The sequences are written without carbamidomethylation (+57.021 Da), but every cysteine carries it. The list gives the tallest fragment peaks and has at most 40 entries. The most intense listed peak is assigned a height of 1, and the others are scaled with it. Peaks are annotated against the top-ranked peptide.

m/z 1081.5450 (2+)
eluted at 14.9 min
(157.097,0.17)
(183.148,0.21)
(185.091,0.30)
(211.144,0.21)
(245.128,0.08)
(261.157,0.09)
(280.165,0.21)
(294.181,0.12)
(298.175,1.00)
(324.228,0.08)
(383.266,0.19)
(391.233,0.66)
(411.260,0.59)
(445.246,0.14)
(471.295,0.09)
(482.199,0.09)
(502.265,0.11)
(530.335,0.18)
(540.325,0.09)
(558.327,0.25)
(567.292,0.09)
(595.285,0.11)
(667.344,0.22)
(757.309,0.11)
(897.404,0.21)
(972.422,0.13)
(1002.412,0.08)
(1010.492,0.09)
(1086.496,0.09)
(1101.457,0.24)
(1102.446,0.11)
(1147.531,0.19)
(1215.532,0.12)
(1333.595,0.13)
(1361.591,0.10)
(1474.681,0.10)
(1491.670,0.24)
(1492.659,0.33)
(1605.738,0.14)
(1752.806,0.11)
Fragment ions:
ion	m/z
a2	157.10
int PI-CO	183.15
b2	185.09
int PI	211.14
int PF	245.13
int IF	261.16
b3-H2O	280.17
y2	294.18
b3	298.18
int PII	324.23
a4	383.27
y3	391.23
b4	411.26
int PIIF	471.30
y4-H2O	502.27
a5	530.34
b5	558.33
y5	667.34
y7	897.40
y9	1147.53
y11	1333.60
y13	1491.67
Peptide call: SPIIFIGTGEHIDDFEPFK, probability 0.99
Error: +1.1 ppm; Share of listed intensity explained: 71%; Measured neutral mass: 2161.075 Da; Order not shown by the fragments: S1-P2, G7-T8, G9-E10, H11-I12, F15-E16, F18-K19

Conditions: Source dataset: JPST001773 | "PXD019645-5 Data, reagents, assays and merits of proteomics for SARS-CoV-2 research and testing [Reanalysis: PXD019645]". The digestion used trypsin. The instrument in this experiment was Orbitrap Fusion Lumos.